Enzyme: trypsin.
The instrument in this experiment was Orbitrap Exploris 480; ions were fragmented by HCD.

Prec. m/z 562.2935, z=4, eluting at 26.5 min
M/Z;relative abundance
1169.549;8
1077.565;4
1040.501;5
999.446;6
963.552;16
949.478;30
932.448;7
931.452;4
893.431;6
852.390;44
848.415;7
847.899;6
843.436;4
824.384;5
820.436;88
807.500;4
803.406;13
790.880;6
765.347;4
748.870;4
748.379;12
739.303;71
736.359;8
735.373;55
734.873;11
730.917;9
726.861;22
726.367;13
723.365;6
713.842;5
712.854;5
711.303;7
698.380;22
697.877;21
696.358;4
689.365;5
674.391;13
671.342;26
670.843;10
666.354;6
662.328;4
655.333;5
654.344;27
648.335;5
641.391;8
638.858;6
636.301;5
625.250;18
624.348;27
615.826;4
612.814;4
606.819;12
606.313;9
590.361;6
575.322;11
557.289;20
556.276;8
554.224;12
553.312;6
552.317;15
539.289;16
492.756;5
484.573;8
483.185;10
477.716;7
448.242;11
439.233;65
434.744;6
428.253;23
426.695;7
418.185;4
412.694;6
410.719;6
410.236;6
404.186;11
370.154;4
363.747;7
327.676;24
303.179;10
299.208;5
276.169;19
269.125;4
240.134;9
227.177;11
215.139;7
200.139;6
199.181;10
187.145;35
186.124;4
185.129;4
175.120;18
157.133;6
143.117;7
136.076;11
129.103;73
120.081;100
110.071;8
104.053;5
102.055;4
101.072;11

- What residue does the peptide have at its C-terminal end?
  Arginine, symbol R.

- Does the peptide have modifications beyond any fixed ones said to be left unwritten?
  No reportable modification.

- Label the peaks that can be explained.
  - 120.081: F immonium
- 820.436: y7
- 739.303: b7
- 439.233: y3
- 852.390: b8
- 949.478: y8
- 624.348: y11++
- 428.253: internal GLKE
- 698.380: y12++ iso1
- 697.877: y12++
- 276.169: y2
- 175.120: y1
- 625.250: b6
- 539.289: y9++
- 552.317: y4
- 803.406: y7-NH3
- 554.224: b5
- 136.076: Y immonium
- 483.185: b4
- 110.071: H immonium
- 1169.549: b11
- 932.448: y8-NH3
- 711.303: a7
- 426.695: b8++
- 723.365: y6
- 666.354: y5
- 847.899: b16++
- 999.446: b9
- 790.880: b15++
- 410.719: y7++
- 689.365: y12-NH3++
- 648.335: y5-H2O
- 299.208: internal GLK
- 713.842: b13++
- 102.055: E immonium
- 615.826: y11-NH3++
- 1077.565: y9
- 418.185: b8-NH3++
- 269.125: internal PGN
- 931.452: y8-H2O
- 370.154: b7++

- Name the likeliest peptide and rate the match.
  DTEHAANLFGLKEPGNIYTR, probability 90%

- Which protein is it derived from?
  O-succinylhomoserine sulfhydrylase (DEACI_1036, A0A8S0VW37), residues 41 to 60.

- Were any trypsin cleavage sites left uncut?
  1 missed, following K12.

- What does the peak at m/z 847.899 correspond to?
  The peak at m/z 847.899 comes from b16++, that is, the first 16 residues (DTEHAANLFGLKEPGN), charge 2+.

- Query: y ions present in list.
  y1, y2, y3, y4, y5, y6, y7, y8, y9, y11 and y12.